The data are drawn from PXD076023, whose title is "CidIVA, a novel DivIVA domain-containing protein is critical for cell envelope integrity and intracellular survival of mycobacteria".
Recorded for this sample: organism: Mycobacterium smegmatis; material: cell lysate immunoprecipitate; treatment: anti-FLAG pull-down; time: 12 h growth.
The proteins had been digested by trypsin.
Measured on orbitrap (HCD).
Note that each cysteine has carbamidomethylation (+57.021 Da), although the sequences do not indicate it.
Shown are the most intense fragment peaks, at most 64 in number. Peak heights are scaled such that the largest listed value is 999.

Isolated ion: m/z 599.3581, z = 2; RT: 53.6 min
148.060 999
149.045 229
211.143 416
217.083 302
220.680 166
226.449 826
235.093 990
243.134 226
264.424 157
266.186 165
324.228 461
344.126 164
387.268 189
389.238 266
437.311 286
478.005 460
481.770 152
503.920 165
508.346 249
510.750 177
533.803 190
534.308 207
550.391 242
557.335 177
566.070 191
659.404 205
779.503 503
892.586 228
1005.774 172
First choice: IPLLLATGLASE 0.99
Backbone bonds with an ion: 8 of 11
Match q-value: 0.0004
Observed mass: 1196.702 Da
Residues the ladder does not order: I1-P2, A6-G8
Matched peaks:
148.060 999 y1
149.045 229 n/a
211.143 416 b2
217.083 302 y2-H2O
220.680 166 n/a
226.449 826 n/a
235.093 990 y2
243.134 226 n/a
264.424 157 n/a
266.186 165 n/a
324.228 461 b3
344.126 164 n/a
387.268 189 n/a
389.238 266 n/a
437.311 286 b4
478.005 460 n/a
481.770 152 n/a
503.920 165 n/a
508.346 249 internal PLLLA
510.750 177 n/a
533.803 190 n/a
534.308 207 n/a
550.391 242 b5
557.335 177 n/a
566.070 191 n/a
659.404 205 n/a
779.503 503 b8
892.586 228 b9
1005.774 172 n/a